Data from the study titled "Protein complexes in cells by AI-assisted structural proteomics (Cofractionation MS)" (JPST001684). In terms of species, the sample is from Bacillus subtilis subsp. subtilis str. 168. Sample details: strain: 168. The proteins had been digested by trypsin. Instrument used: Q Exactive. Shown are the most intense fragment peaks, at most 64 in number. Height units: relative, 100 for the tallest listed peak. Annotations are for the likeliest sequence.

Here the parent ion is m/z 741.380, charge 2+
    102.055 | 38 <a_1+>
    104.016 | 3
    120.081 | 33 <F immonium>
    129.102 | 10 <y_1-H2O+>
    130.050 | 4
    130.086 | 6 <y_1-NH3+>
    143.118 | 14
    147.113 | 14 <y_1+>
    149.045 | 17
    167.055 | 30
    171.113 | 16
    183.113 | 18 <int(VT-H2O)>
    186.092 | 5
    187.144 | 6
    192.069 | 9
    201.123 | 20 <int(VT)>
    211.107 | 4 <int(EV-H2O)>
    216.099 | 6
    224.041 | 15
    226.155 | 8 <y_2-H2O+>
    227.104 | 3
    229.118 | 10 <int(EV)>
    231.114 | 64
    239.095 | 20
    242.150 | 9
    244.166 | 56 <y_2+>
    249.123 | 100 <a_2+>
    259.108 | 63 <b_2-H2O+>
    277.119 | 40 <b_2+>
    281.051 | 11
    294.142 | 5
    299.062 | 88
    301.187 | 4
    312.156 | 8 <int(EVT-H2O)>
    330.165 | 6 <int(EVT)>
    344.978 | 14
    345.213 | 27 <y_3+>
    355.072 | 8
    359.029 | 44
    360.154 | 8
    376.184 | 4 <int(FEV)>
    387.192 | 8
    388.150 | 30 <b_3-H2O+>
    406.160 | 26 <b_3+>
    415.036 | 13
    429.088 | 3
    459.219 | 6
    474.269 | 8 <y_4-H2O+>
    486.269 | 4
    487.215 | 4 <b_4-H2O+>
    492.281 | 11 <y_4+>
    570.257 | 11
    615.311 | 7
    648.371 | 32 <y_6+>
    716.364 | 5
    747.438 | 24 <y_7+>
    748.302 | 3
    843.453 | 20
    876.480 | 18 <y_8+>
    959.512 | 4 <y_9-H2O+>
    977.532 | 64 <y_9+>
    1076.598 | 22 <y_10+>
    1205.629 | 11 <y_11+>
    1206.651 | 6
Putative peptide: EFEVTEVGVFTPK - 0.99
Monoisotopic mass: 1480.7450 Da
Intensity explained: 59%
Backbone bonds with an ion: 10 of 12
Taxon: Bacillus subtilis